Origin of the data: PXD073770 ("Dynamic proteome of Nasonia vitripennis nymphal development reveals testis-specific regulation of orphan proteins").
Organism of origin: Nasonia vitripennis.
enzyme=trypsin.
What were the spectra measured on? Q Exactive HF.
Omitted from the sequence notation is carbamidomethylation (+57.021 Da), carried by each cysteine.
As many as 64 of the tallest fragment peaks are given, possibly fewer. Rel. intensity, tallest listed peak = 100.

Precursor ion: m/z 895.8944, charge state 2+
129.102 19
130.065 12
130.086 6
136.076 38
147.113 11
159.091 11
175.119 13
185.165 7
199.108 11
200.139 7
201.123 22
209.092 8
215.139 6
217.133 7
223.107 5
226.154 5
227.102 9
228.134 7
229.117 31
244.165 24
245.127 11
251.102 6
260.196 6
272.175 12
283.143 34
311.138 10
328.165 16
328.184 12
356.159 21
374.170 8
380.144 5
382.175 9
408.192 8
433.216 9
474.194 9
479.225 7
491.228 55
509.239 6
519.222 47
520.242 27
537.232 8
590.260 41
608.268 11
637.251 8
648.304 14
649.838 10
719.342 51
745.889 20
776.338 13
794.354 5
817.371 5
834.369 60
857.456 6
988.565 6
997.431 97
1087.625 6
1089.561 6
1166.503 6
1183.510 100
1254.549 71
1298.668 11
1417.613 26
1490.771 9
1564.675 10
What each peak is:
1183.510  y10
997.431  y9
1254.549  y11
834.369  y8
719.342  y7
519.222  b4-H2O
590.260  b5-H2O
136.076  imm Y
283.143  internal FY-CO
520.242  y5
1417.613  y12
356.159  b3-H2O
648.304  y6
776.338  b6-H2O
175.119  y1
159.091  imm W
608.268  b5
199.108  a2
245.127  y2-NH3
311.138  internal FY
1564.675  y13
433.216  y4
382.175  internal FYA
227.102  b2
408.192  internal PFY
537.232  b4
209.092  b2-H2O
374.170  b3
479.225  internal PFYA
509.239  a4
794.354  b6
Potential peptides:
1) EPFYAWYDAQSGNSR (firm)
PTMs: none
Elemental formula: C81H107N21O26
Theoretical neutral mass: 1789.7696 Da
Precursor error: +2.6 ppm
Intensity explained: 67%
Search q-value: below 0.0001
From protein: Uncharacterized protein (100119862, A0A7M7GAV4)
Protein positions: 47-61
Observed mass: 1789.774 Da
Stretches of unproven order: E1-P2, G12-S14